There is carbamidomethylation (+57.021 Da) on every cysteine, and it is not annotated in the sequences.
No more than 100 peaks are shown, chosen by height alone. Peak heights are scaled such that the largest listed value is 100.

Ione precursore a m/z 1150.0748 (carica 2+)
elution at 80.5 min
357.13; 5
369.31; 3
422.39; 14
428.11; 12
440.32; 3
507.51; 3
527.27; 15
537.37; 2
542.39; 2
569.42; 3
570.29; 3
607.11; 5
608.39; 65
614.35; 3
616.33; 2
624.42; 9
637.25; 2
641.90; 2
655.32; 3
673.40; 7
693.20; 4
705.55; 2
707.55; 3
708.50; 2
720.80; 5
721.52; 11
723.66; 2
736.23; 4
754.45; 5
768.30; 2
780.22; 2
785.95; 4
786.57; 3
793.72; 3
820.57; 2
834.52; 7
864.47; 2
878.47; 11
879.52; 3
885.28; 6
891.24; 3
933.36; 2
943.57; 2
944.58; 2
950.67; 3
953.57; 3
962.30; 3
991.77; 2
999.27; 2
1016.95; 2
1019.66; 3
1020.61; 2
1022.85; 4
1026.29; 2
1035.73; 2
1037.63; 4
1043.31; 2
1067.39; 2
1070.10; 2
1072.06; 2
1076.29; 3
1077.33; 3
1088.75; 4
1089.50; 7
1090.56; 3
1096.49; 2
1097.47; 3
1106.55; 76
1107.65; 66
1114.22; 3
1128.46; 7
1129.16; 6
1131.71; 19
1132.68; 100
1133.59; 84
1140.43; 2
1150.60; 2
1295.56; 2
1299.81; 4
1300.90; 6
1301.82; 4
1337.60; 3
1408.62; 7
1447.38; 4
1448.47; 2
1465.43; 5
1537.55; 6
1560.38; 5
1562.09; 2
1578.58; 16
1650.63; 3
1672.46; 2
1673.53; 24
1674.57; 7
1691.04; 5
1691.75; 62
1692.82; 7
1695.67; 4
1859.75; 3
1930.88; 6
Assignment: VYEGSILEADCDILIPAASEK(+6.02), very strong
Mass error: -2.0 ppm
Bond coverage: 9 of 20
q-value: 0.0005
Protein's organism: Mus musculus
Precursor neutral mass: 2298.135 Da
Ions assigned: 608.39 y6+, 1691.75 b15+, 1673.53 b15-H2O+, 1578.58 b14+, 422.39 y4-H2O+, 721.52 y7+, 1408.62 y13+, 1692.82 b15+ 13C, 1674.57 b15-H2O+ 13C, 834.52 y8+, 1930.88 b18+, 1537.55 y14+, 1859.75 b17+, 891.24 b8+, 1650.63 y15+, 962.30 b9+, 440.32 y4+, 1337.60 y12+, 369.31 y3+

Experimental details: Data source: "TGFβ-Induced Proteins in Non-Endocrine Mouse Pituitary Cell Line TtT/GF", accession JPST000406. The sample material stems from Mus musculus. The study asks which proteins are induced by TGFβ in the mouse pituitary cell line TtT/GF, which has folliculostellate and pericyte-like properties. SILAC was used: vehicle-treated cells in light medium were mixed with heavy-labelled cells treated with TGFβ or with the TGFβ receptor I inhibitor SB431542, in three experiments, with fractionated samples measured twice. The sample: strain: TtT/GF; material: cultured cells; silac mix: vehicle (light) and SB431542 TGFβ receptor I inhibitor (heavy); fraction: fraction 1. Proteins were cut into peptides with trypsin. Data were collected on LTQ Orbitrap. Fragment m/z values are accurate only to about 0.5.